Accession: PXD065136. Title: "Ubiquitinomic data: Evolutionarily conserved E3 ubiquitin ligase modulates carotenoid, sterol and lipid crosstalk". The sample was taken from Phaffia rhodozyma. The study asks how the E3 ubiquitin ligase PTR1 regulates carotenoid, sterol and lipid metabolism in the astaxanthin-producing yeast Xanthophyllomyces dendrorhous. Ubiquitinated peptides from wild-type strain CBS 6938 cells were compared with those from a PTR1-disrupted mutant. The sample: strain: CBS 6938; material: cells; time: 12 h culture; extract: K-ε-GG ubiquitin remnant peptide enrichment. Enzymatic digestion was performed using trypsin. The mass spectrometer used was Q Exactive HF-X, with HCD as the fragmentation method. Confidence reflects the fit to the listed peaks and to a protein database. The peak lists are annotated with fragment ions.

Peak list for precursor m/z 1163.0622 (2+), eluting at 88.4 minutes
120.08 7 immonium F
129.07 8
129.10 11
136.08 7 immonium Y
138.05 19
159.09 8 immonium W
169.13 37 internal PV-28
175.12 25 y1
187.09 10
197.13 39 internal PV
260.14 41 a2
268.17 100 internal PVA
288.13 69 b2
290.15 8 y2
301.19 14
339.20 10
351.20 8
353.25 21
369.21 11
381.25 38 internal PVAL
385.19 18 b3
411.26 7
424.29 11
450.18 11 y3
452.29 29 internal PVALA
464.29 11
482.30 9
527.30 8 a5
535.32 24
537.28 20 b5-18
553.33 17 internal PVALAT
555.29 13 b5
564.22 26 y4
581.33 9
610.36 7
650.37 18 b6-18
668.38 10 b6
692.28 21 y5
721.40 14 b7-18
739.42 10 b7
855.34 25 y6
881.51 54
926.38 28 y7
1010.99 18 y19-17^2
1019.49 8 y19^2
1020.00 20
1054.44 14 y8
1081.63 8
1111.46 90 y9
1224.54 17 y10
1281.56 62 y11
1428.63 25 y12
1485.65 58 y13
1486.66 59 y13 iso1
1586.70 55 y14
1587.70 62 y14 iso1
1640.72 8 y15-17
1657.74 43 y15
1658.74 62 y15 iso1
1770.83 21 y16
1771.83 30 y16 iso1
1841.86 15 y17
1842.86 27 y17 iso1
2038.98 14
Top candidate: TWPVALATGFGIGQAYQNC[+57.0215]DR
Assignment confidence: secure, 99%
PTMs: carbamidomethylation on C19; Elemental formula: C103H153N29O31S; Calculated monoisotopic mass: 2324.1008 Da; Mass error: +3.9 ppm; Intensity explained: 82%; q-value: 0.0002; From protein: MICOS complex subunit MIC10 (A0A0F7STY5); Residues: 53-73; Species: Phaffia rhodozyma; Order taken from the database: T1-W2